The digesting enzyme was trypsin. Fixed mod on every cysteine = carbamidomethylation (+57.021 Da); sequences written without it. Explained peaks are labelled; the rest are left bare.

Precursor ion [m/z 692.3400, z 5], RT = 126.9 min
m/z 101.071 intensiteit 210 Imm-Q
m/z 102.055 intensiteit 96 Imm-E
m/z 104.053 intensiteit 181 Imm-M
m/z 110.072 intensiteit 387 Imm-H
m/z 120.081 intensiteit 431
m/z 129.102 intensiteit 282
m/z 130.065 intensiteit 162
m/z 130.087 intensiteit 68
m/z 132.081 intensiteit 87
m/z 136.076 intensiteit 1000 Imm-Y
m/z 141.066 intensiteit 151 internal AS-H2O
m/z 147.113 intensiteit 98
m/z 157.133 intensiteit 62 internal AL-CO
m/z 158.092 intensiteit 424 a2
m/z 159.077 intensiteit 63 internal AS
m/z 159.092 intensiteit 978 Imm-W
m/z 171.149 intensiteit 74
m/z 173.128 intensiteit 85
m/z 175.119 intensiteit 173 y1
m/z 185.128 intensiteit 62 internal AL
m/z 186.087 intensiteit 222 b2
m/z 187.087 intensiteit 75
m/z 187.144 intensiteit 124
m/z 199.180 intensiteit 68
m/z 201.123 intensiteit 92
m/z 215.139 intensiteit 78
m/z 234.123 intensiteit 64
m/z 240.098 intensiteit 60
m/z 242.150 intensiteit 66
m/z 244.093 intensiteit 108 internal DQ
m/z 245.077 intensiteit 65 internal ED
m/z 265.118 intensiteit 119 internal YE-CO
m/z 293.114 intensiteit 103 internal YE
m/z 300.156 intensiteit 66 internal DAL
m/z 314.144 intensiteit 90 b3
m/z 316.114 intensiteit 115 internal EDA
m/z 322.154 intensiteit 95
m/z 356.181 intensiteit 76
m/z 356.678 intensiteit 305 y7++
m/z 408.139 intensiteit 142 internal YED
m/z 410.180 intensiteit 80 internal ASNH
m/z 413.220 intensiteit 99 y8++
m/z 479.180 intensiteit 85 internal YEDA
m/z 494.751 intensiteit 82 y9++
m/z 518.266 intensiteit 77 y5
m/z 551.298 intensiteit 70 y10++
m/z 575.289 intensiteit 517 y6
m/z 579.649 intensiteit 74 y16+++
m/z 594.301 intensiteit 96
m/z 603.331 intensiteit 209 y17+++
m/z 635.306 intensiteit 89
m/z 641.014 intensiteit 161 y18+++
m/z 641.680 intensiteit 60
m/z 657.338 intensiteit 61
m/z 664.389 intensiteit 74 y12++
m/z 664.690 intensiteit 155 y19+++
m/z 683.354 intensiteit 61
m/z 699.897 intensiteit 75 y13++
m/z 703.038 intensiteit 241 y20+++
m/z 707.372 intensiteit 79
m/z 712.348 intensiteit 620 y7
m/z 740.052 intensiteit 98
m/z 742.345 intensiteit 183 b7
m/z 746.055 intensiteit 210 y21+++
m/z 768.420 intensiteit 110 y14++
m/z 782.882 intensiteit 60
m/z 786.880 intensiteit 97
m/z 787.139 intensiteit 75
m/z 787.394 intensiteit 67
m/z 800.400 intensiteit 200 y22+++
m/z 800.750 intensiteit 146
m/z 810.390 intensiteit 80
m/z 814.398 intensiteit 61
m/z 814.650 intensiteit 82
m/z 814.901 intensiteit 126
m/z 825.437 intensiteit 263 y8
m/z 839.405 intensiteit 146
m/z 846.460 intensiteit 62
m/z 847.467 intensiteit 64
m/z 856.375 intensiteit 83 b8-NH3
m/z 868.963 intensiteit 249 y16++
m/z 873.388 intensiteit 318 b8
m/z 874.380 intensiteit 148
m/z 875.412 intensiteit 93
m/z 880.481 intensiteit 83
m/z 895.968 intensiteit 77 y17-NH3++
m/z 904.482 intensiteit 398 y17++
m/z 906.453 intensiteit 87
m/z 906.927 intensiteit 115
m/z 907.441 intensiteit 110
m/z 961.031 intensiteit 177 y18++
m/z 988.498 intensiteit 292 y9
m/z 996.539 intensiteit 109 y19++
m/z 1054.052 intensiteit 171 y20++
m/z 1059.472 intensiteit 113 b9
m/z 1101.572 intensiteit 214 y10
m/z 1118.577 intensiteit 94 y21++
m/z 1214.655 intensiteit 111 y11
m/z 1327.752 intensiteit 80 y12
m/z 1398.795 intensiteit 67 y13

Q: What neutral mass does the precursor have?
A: Mass (neutral) 3456.664 Da, computed as (m/z − 1.00728) × 5.

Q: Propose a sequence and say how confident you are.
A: NAQGKDQMWYEDALASNHAIILYLHGNAGTR [99%]

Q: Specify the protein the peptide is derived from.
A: Lysophosphatidylserine lipase ABHD12 (Abhd12, Q99LR1), residues 151 to 181.